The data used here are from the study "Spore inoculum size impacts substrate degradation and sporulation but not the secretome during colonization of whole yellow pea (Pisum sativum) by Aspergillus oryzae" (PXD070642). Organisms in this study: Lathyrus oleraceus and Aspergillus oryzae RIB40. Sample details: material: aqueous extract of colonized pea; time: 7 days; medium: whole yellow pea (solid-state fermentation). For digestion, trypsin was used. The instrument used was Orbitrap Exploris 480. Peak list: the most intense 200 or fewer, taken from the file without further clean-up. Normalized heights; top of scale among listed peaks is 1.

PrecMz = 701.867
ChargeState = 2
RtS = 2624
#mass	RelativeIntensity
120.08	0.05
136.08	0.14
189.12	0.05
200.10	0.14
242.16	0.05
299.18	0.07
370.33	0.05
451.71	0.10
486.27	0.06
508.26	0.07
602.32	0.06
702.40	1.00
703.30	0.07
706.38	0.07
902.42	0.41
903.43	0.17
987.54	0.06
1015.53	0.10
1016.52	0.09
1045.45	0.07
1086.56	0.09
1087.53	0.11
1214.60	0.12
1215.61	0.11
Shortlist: {"RDITTGEEIAQVA": "75%", "something else": "25%"}
Measured neutral mass: 1401.719 Da
Ions assigned: y2 at 189.12, b4 at 486.27, b8 at 902.42, b8 2+ at 451.71, b9 2+ at 508.26, b10 at 1086.56, b11 at 1214.60, AQ internal at 200.10, b8 isotope at 903.43, b11 isotope at 1215.61